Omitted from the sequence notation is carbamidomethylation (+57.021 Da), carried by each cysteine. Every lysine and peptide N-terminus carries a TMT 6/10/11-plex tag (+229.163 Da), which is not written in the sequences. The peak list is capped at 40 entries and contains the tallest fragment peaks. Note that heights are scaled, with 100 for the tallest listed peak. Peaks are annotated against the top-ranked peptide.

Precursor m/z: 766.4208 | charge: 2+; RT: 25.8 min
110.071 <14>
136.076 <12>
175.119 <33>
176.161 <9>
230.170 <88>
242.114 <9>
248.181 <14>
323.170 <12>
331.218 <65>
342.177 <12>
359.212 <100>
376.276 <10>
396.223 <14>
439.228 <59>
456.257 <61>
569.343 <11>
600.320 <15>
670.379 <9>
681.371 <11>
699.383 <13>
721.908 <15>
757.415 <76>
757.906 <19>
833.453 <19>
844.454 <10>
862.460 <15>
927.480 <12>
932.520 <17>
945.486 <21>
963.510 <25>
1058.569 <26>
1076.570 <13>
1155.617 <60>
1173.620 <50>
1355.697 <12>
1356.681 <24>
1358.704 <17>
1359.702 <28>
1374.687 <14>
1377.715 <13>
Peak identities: 175.12 is y1 +R | 456.26 is y4 +PPS | 569.34 is y5 +L | 670.38 is y6 +T | 833.45 is y7 +Y | 932.52 is y8 +V | 359.21 is b1 +E | 600.32 is b3 +P(+15.99)Q | 699.38 is b4 +V | 862.46 is b5 +Y | 963.51 is b6 +T | 1076.57 is b7 +L | 1173.62 is b8 +P | 342.18 is y3-NH3 | 439.23 is y4-NH3 | 681.37 is b4-H2O | 844.45 is b5-H2O | 945.49 is b6-H2O | 1058.57 is b7-H2O | 1155.62 is b8-H2O | 331.22 is a1 | 757.42 is p-H2O^2 | 757.91 is p-NH3^2 | 242.11 is int(P(+15.99)Q) | 136.08 is Imm-Y | 230.17 is whole tag
Putative peptide: EP(+15.99)QVYTLPPSR [75%] / something unlisted [25%]
Neutral mass: 1530.827 Da

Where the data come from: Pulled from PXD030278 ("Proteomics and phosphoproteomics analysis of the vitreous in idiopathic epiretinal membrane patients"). The sample was prepared from Homo sapiens. The study characterizes the vitreous proteome and phosphoproteome of patients with idiopathic epiretinal membrane, compared with patients with idiopathic macular hole as controls, to find fibrosis-related biomarkers and therapeutic targets. Samples were TMT-labelled and pooled, with parallel reaction monitoring used for verification. Vitreous lysed with protease and phosphatase inhibitors, acetone-precipitated, trypsin-digested, TMT-labelled, high-pH RP fractionated into 9 fractions, IMAC phosphopeptide enrichment; nanoLC-MS/MS on Orbitrap Exploris 480 with FAIMS, DDA HCD. The sample: material: vitreous humor. Enzyme used for proteolysis: trypsin. Acquired on Orbitrap Exploris 480 with HCD.